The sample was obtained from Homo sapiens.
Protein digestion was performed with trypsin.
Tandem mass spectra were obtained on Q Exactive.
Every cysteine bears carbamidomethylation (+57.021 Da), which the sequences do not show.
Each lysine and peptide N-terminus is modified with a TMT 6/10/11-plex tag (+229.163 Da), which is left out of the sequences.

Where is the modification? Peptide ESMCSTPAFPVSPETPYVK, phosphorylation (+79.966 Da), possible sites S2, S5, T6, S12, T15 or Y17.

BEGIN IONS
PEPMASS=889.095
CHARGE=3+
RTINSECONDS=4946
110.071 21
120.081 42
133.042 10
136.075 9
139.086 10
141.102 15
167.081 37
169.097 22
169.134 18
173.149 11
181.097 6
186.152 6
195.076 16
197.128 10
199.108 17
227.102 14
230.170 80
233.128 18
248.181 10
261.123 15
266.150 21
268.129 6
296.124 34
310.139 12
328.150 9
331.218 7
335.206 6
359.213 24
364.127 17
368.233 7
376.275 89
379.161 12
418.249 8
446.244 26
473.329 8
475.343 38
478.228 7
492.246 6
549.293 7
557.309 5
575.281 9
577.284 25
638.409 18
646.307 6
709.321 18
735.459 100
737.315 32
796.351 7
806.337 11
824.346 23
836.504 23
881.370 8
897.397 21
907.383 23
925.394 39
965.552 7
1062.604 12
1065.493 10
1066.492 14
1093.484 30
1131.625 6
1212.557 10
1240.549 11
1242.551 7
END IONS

S12 accounts for y5 at 836.504, y6 at 965.552 and y7 at 1062.604, which T15 cannot do. What is seen for y3 at 638.409, y4 at 735.459 and y5 at 836.504 fits S12 and does not fit Y17. A modification at S12 accounts for b6 at 925.394, b8 at 1093.484 and b9 at 1240.549, whereas one at T6 does not. Answer: S12 (ESMCSTPAFPVS[Phospho]PETPYVK).

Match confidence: very strong, 99%
Explained peaks: {"120.081": "Imm-F", "133.042": "Imm-C(cam)", "136.075": "Imm-Y", "141.102": "internal PA-28", "169.097": "internal PA", "169.134": "internal PV-28", "181.097": "internal TP-18", "197.128": "internal PV", "199.108": "internal TP", "227.102": "internal PE", "230.170": "intact tag", "233.128": "internal PY-28", "261.123": "internal PY", "310.139": "internal PET-18", "328.150": "internal PET", "331.218": "a1", "359.213": "b1", "364.127": "internal PVS[Phospho]", "368.233": "y4(2+)", "376.275": "y1", "418.249": "a2", "446.244": "b2", "475.343": "y2", "549.293": "a3", "577.284": "b3", "638.409": "y3", "709.321": "a4", "735.459": "y4", "737.315": "b4", "796.351": "a5", "806.337": "b5-18", "824.346": "b5", "836.504": "y5", "897.397": "a6", "907.383": "b6-18", "925.394": "b6", "965.552": "y6", "1062.604": "y7", "1065.493": "a8", "1093.484": "b8", "1131.625": "y8-98", "1212.557": "a9", "1240.549": "b9"}